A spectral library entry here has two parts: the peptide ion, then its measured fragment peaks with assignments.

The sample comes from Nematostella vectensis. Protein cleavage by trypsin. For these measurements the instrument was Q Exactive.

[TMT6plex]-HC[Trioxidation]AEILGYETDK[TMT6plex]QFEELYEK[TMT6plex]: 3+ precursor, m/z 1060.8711
<pre>
[136.075, 0.031] "immonium Y"
[140.046, 0.029]
[158.135, 0.026]
[176.159, 0.088]
[188.159, 0.020]
[230.169, 0.311] "cleaved tag"
[339.232, 0.065] "a1"
[367.228, 0.353] "b1"
[376.274, 0.147] "y1"
[409.267, 0.033]
[410.270, 1.000]
[436.249, 0.081]
[479.292, 0.024]
[505.317, 0.069] "y2"
[507.286, 0.564]
[518.221, 0.215] "b2"
[561.263, 0.059] "a3"
[589.258, 0.244] "b3"
[668.378, 0.072] "y3"
[718.300, 0.186] "b4"
[781.462, 0.063] "y4"
[831.382, 0.025] "b5"
[910.503, 0.040] "y5"
[1039.545, 0.041] "y6"
[1186.614, 0.051] "y7"
[1514.797, 0.032]
[1671.928, 0.238] "y9"
[1786.952, 0.023] "y10"
[1888.001, 0.078] "y11"
[2017.042, 0.046] "y12"
[2180.105, 0.030] "y13"
[2219.110, 0.019] "y14-18"
[2237.129, 0.192] "y14"
[2350.211, 0.180] "y15"
[2463.296, 0.079] "y16"
[2574.324, 0.038] "y17-18"
[2592.336, 0.161] "y17"
[2628.347, 0.028]
[2663.376, 0.103] "y18"
[3099.623, 0.039]
</pre>
ID confidence: probable